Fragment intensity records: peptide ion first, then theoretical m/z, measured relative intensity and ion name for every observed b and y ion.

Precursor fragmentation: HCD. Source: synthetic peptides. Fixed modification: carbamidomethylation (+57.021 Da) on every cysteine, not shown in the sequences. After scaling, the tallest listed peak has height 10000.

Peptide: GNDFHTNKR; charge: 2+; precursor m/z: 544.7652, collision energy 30
172.072 / 2400 b2; 175.119 / 5698 y1; 287.099 / 6001 b3; 303.214 / 1100 y2; 328.185 / 4099 y5²⁺;
401.720 / 9302 y6²⁺; 417.257 / 2500 y3; 434.167 / 900 b4; 459.233 / 5698 y7²⁺; 516.255 / 2100 y8²⁺;
518.305 / 9199 y4; 571.226 / 2600 b5; 655.363 / 10000 y5; 672.274 / 1000 b6; 802.432 / 2100 y6;
914.411 / 1100 b8; 917.459 / 2100 y7

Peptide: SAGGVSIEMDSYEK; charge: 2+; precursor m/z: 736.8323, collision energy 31
147.113 / 1000 y1; 159.076 / 2700 b2; 216.098 / 1300 b3; 273.119 / 6001 b4; 276.155 / 1000 y2;
372.188 / 1899 b5; 439.219 / 1400 y3; 459.220 / 400 b6; 526.251 / 3201 y4; 641.278 / 1801 y5;
772.318 / 3000 y6; 901.361 / 5801 y7; 1014.445 / 2900 y8; 1101.477 / 10000 y9; 1200.545 / 900 y10;
1257.567 / 500 y11; 1314.588 / 1300 y12

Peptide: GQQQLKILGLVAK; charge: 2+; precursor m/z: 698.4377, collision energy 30
147.113 / 5000 y1; 186.087 / 3999 b2; 218.150 / 10000 y2; 314.146 / 2500 b3; 317.218 / 3201 y3;
430.302 / 700 y4; 442.204 / 2400 b4; 483.790 / 1000 b9²⁺; 487.324 / 3999 y5; 540.332 / 1100 b10²⁺;
541.868 / 600 y10²⁺; 555.289 / 3301 b5; 589.866 / 300 b11²⁺; 600.408 / 4299 y6; 605.898 / 3899 y11²⁺;
669.927 / 700 y12²⁺; 683.383 / 600 b6; 713.492 / 4500 y7; 796.468 / 3000 b7; 841.587 / 6602 y8;
909.552 / 2300 b8; 954.671 / 4800 y9; 966.573 / 3101 b9; 1079.657 / 5298 b10; 1082.730 / 3601 y10;
1178.726 / 2900 b11; 1210.788 / 2300 y11; 1249.763 / 1200 b12

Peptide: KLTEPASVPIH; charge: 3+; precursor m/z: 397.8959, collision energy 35
156.077 / 10000 y1; 183.610 / 600 y3²⁺; 242.186 / 400 b2; 269.161 / 1100 y2; 285.168 / 100 b5²⁺;
343.234 / 400 b3; 360.706 / 100 y7²⁺; 366.214 / 5898 y3; 465.282 / 400 y4; 472.277 / 4700 b4;
552.314 / 700 y5; 569.329 / 200 b5; 623.351 / 200 y6; 640.366 / 400 b6; 727.398 / 300 b7

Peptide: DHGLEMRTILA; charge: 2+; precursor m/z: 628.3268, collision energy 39
203.139 / 600 y2; 253.093 / 10000 b2; 310.115 / 2900 b3; 420.195 / 500 b7²⁺; 423.199 / 300 b4;
470.719 / 700 b8²⁺; 527.261 / 200 b9²⁺; 552.241 / 300 b5; 570.813 / 400 y10²⁺; 573.372 / 300 y5;
704.412 / 1700 y6; 833.455 / 1300 y7; 940.431 / 200 b8; 946.539 / 1000 y8; 1003.560 / 4800 y9

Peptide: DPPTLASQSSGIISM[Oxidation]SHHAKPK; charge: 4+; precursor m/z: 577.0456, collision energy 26
147.113 / 968 y1; 213.087 / 2903 b2; 244.166 / 1936 y2; 422.233 / 645 y11³⁺; 470.250 / 1290 y13³⁺;
476.245 / 645 y8²⁺; 519.761 / 4194 y9²⁺; 524.271 / 1936 b5; 570.958 / 1613 y16³⁺; 576.303 / 9033 y10²⁺;
580.357 / 645 y5; 595.309 / 3547 b6; 632.845 / 1613 y11²⁺; 661.356 / 10000 y12²⁺; 688.006 / 968 b20³⁺;
698.365 / 9355 y20³⁺; 704.872 / 6128 y13²⁺; 748.388 / 7744 y14²⁺; 810.399 / 2258 b8; 855.933 / 645 y16²⁺;
891.452 / 968 y17²⁺; 897.431 / 645 b9; 947.994 / 968 y18²⁺; 984.463 / 645 b10; 1041.485 / 1613 b11

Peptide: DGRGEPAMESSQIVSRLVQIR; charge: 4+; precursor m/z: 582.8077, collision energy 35
175.119 / 2800 y1; 258.114 / 300 b5²⁺; 288.203 / 800 y2; 306.640 / 2900 b6²⁺; 329.157 / 100 b3;
342.159 / 1801 b7²⁺; 392.761 / 100 y6²⁺; 407.679 / 1100 b8²⁺; 416.262 / 400 y3; 436.277 / 800 y7²⁺;
472.201 / 800 b9²⁺; 485.811 / 2600 y8²⁺; 515.221 / 2900 b5; 515.330 / 300 y4; 515.717 / 100 b10²⁺;
542.353 / 2800 y9²⁺; 605.337 / 200 y16³⁺; 606.383 / 2400 y10²⁺; 612.274 / 400 b6; 628.414 / 200 y5;
649.899 / 3799 y11²⁺; 683.311 / 7700 b7; 693.415 / 10000 y12²⁺; 757.936 / 8101 y13²⁺; 814.351 / 1500 b8;
823.456 / 3000 y14²⁺; 858.975 / 400 y15²⁺; 943.394 / 400 b9

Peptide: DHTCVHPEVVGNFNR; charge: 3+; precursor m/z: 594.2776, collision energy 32
175.119 / 1400 y1; 253.093 / 1600 b2; 289.162 / 300 y2; 353.685 / 200 y6²⁺; 354.141 / 700 b3;
375.653 / 1000 b6²⁺; 424.179 / 100 b7²⁺; 436.230 / 500 y3; 488.701 / 2000 b8²⁺; 514.171 / 800 b4;
516.267 / 8901 y9²⁺; 538.235 / 1100 b9²⁺; 550.273 / 2300 y4; 584.797 / 2100 y10²⁺; 587.769 / 300 b10²⁺;
607.295 / 8701 y5; 613.240 / 1700 b5; 616.280 / 200 b11²⁺; 634.331 / 300 y11²⁺; 673.301 / 600 b12²⁺;
706.363 / 7798 y6; 714.346 / 2100 y12²⁺; 750.299 / 2700 b6; 764.870 / 10000 y13²⁺; 805.432 / 7100 y7;
934.474 / 2700 y8; 1031.527 / 8398 y9; 1168.586 / 300 y10

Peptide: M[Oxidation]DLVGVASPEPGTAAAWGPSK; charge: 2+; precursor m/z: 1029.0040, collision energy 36
147.113 / 300 y1; 234.145 / 400 y2; 263.070 / 7402 b2; 331.198 / 1600 y3; 376.154 / 10000 b3;
388.219 / 3701 y4; 475.222 / 600 b4; 521.769 / 200 y11²⁺; 532.244 / 1000 b5; 574.298 / 3999 y5;
586.291 / 200 y12²⁺; 631.312 / 300 b6; 645.336 / 2300 y6; 678.333 / 100 y14²⁺; 702.349 / 100 b7;
716.373 / 1400 y7; 787.410 / 700 y8; 789.381 / 100 b8; 888.457 / 300 y9; 945.479 / 300 y10;
1042.532 / 3999 y11; 1171.574 / 200 y12; 1268.627 / 1500 y13; 1270.598 / 400 b13; 1355.659 / 700 y14;
1426.696 / 600 y15; 1525.765 / 100 y16; 1582.786 / 500 y17

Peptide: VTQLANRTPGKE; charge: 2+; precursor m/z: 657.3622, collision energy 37
201.123 / 1400 b2; 276.155 / 1300 y2; 329.182 / 1801 b3; 333.177 / 800 y3; 430.230 / 3899 y4;
531.277 / 900 y5; 557.304 / 700 y10²⁺; 607.828 / 2200 y11²⁺; 687.378 / 1000 y6; 783.447 / 1200 b7;
801.421 / 3601 y7; 872.458 / 10000 y8; 884.495 / 1200 b8; 985.543 / 8701 y9; 1038.569 / 800 b10;
1113.601 / 4199 y10; 1214.649 / 700 y11